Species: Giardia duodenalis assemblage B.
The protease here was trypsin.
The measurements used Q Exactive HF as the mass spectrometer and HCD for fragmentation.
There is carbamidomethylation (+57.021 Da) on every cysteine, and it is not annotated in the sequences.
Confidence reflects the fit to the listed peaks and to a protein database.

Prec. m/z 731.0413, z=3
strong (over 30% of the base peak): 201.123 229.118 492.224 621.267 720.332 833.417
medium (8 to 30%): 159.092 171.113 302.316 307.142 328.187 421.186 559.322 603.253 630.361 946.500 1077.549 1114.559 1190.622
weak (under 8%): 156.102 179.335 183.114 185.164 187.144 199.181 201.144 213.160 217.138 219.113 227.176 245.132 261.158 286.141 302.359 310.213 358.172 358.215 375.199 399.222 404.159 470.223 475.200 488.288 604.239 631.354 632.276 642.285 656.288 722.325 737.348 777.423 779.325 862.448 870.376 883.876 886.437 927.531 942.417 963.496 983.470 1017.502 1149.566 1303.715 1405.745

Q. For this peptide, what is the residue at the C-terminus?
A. K (lysine).

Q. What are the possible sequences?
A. DIVADDGTTLLMLLVEANCK 0.99

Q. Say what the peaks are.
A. 171.113 = int. VA; 185.164 = int. IV-CO; 199.181 = int. LL-CO; 201.123 = a2; 213.160 = int. IV; 217.138 = int. LM-CO; 227.176 = int. LL; 229.118 = b2; 245.132 = int. LM; 286.141 = int. VAD; 307.142 = y2; 328.187 = b3; 358.215 = int. LLM; 399.222 = b4; 404.159 = y3-NH3; 421.186 = y3; 475.200 = y4-NH3; 492.224 = y4; 603.253 = y5-H2O; 604.239 = y5-NH3; 621.267 = y5; 720.332 = y6; 833.417 = y7; 870.376 = b9-H2O; 946.500 = y8; 983.470 = b10-H2O; 1077.549 = y9; 1114.559 = b11; 1190.622 = y10; 1303.715 = y11
Further peaks fit a co-eluting peptide: SGIDCVFYVADWFAALNNK, charge 3, m/z 730.68; its peaks: 261.158 = y2; 375.199 = y3; 559.322 = y5; 777.423 = y7; 1149.566 = y10